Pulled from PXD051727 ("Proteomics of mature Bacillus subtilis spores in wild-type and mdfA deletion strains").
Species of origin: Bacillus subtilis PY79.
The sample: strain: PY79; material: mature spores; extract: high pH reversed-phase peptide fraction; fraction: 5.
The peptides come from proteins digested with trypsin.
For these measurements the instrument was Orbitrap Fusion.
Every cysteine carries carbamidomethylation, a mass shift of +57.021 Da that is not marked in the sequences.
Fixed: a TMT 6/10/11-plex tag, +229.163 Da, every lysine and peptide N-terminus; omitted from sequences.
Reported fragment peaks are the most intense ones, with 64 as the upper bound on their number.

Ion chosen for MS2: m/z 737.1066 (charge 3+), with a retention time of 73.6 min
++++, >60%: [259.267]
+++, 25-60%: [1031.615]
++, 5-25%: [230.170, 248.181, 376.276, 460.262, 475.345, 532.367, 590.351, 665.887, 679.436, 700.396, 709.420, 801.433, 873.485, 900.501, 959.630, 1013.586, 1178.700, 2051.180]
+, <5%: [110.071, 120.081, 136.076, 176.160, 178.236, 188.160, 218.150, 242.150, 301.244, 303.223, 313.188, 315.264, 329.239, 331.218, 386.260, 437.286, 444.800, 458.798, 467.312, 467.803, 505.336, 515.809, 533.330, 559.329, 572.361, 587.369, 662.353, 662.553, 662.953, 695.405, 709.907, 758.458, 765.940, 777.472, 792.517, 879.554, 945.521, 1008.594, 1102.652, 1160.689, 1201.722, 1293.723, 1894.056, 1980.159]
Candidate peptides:
1. TEVKDAVESIFGVK	high
Precursor error: +0.2 ppm | Matched intensity: 41% | Protein's organism: Bacillus subtilis | Neutral mass: 2208.298 Da | Order not fixed by the main ion series: none
Fragment annotation:
120.08	imm. F
230.17	whole tag
303.22	a1
331.22	b1
376.28	y1
458.80	b4 2+
460.26	b2
475.35	y2
532.37	y3
559.33	b3
572.36	internal VKD
665.89	b8 2+
679.44	y4
700.40	b9-H2O 2+
765.94	b10 2+
792.52	y5
879.55	y6
1008.59	y7
1031.62	b5
1102.65	b6
1160.69	y9-H2O
1178.70	y9
1201.72	b7
1293.72	y10